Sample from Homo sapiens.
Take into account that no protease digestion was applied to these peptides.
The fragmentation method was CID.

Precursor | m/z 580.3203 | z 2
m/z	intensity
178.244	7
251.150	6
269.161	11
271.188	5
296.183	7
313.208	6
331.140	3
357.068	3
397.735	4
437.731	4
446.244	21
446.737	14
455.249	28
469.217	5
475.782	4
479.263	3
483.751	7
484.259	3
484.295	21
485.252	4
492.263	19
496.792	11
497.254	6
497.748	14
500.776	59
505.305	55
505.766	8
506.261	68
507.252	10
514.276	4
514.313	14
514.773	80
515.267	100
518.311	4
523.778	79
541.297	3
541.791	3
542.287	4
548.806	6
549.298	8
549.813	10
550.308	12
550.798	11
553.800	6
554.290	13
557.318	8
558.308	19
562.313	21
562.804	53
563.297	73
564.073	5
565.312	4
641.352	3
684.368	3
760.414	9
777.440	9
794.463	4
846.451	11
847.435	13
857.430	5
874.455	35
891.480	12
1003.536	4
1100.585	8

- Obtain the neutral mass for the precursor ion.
  It is 1158.626 Da, since (m/z − 1.00728) × 2 gives that value.

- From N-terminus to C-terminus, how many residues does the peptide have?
  Length: 9 residues.

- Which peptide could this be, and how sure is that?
  RRYTSLNHL (very high)

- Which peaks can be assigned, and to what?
  251.150: y2-H2O; 269.161: y2; 296.183: b2-NH3; 313.208: b2; 437.731: b7-NH3^2; 446.244: b7^2; 479.263: y4-NH3; 505.766: b8-H2O^2; 506.261: b8-NH3^2; 514.773: b8^2; 565.312: y5-H2O; 684.368: y6; 760.414: b6-NH3; 777.440: b6; 847.435: y7; 874.455: b7-NH3; 891.480: b7; 1003.536: y8

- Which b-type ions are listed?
  b2, b6, b7 and b8.

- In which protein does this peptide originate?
  DNA-binding protein RFX2 (RFX2, P48378), residues 512 to 520; it is shared, with other genes numbering 2.

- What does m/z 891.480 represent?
  The ion observed at m/z 891.480 is b7. It represents the first 7 residues (RRYTSLN), charge 1+.